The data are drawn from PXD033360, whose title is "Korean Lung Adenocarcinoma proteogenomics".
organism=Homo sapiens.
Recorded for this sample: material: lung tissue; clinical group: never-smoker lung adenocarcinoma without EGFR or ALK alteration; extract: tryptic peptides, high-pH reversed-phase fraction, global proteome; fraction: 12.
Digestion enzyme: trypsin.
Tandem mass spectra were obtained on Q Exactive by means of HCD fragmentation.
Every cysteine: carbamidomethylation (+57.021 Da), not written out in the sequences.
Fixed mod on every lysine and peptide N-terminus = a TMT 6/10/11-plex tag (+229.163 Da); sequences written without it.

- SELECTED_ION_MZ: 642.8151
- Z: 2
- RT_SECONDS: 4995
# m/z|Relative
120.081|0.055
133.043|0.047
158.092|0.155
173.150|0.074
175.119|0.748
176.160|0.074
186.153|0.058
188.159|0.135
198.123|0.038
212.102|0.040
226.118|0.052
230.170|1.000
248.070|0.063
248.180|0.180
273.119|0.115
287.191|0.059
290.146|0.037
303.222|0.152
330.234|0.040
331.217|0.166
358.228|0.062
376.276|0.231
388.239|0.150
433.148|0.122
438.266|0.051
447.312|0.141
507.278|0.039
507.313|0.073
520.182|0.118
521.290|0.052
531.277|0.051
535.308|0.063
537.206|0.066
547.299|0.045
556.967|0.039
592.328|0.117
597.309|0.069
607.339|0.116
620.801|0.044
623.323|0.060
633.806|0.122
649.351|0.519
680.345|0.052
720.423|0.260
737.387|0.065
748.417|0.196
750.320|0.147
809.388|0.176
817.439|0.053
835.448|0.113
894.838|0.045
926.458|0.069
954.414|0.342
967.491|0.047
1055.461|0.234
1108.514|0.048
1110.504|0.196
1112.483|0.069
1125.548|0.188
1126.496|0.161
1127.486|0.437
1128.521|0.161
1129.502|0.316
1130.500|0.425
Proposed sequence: TGFGGVSCDR, 99%
Chemical formula: C50[13C]4H86N15[15N]O18S
Calculated monoisotopic mass: 1283.6131 Da
Precursor mass error: +2.0 ppm
Matched intensity: 55%
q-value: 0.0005
Taxon: Homo sapiens
Residues whose order the peaks leave open: none
Identified fragments: 175.119 y1 +R, 290.146 y2 +D, 537.206 y4 +SC, 750.320 y7 +GGV, 954.414 y9 +GF, 331.217 b1 +T, 388.239 b2 +G, 535.308 b3 +F, 592.328 b4 +G, 649.351 b5 +G, 748.417 b6 +V, 835.448 b7 +S, 1110.504 b9 +CD, 158.092 y1-NH3, 273.119 y2-NH3, 433.148 y3-NH3, 520.182 y4-NH3, 817.439 b7-H2O, 303.222 a1, 507.313 a3, 720.423 a6, 633.806 prec-H2O^2+, 248.070 int SC, 120.081 imm F, 133.043 imm C(cam), 230.170 cleaved tag